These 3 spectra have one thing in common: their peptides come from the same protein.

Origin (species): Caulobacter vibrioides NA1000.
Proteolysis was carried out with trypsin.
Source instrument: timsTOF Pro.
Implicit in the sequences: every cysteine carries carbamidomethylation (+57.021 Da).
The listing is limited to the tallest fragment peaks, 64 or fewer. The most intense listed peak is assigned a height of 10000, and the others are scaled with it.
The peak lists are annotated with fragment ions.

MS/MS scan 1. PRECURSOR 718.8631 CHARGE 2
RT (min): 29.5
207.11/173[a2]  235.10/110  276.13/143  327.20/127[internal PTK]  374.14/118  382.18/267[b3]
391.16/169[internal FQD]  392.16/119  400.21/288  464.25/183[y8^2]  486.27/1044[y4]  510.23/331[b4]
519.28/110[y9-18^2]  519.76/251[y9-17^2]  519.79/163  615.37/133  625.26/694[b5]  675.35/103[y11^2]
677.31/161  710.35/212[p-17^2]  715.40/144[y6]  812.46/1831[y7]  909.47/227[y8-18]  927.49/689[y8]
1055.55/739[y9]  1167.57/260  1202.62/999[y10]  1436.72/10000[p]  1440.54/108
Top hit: SFFQDPTKPVDR
Posterior probability: 0.99
Runners-up: none found

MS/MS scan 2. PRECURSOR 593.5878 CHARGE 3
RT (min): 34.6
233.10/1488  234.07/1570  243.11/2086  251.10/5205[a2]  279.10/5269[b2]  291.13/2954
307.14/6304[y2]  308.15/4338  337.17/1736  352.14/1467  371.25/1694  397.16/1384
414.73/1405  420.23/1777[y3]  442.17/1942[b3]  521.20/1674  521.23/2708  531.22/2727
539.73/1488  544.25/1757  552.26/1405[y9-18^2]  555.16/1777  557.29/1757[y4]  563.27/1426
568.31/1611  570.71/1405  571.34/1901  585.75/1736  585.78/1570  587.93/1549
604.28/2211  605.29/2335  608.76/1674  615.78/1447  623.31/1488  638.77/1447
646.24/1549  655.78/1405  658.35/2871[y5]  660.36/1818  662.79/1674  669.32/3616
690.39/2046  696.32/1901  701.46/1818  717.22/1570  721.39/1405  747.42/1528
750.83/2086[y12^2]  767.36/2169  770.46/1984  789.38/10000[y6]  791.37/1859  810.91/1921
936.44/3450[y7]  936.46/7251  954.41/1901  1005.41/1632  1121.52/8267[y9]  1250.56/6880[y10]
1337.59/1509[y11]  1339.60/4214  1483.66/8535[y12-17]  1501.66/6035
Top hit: DYYSEGQFMTHLCK
Posterior probability: 0.99
Runners-up: none found

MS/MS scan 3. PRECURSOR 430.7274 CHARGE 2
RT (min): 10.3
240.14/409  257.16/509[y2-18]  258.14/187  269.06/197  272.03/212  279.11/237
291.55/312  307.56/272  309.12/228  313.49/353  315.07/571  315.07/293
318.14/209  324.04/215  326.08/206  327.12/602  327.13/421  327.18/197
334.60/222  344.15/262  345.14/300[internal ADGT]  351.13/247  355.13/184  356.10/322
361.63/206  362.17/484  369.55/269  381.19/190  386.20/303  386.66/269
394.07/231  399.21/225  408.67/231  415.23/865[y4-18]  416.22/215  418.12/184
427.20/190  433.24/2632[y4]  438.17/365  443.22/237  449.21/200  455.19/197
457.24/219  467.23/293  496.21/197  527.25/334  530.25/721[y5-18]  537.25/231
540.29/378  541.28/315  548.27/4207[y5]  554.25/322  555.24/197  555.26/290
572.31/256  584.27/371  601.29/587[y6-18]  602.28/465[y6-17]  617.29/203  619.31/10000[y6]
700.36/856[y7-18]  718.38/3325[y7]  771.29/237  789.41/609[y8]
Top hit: AAVADGTQK
Posterior probability: 0.99
Runners-up: none found

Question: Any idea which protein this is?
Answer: Proline iminopeptidase (CCNA_00357, A0A0H3C4C7).

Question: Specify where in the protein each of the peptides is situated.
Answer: DYYSEGQFMTHLCK (328-341), AAVADGTQK (350-358), SFFQDPTKPVDR (449-460).

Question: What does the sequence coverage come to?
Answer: Covered residues: 35/475 (7%).